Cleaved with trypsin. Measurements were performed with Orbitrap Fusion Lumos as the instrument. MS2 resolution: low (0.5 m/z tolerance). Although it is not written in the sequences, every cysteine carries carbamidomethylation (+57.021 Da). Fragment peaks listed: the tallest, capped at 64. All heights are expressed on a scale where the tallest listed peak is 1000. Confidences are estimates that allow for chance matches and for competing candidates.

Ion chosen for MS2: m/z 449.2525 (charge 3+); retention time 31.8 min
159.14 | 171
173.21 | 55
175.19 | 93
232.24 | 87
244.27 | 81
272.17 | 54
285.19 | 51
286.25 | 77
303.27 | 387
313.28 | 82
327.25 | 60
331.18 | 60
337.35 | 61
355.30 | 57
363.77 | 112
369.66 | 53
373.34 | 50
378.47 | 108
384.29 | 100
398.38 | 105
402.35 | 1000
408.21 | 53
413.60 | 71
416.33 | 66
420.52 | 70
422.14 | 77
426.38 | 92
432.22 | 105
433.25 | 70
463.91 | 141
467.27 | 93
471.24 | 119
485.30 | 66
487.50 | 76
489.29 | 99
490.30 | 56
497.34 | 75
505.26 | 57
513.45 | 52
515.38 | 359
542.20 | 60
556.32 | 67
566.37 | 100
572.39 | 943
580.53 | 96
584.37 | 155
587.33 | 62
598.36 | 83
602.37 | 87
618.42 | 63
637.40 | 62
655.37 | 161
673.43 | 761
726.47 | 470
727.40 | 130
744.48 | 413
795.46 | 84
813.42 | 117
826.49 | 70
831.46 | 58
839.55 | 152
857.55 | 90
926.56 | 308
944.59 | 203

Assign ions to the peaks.
mz,ion
159.14,b2
175.19,y1
232.24,y2
303.27,y3
363.77,y8-18^2
384.29,b5-18 or y4-18
402.35,y4
416.33,b10^2
463.91,b11-18^2 or y10-18^2
471.24,b6-18
489.29,b6
497.34,y5-18
515.38,y5
572.39,y6
584.37,b7-18
602.37,b7
673.43,y7 or b8
744.48,y8
813.42,b10-18
831.46,b10
839.55,y9-18
857.55,y9
926.56,b11-18 or y10-18
944.59,y10 or b11

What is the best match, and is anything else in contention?
SASGVSLATGIVAGR
Reliability: 0.99

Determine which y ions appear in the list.
y1, y2, y3, y4, y5, y6, y8 and y9.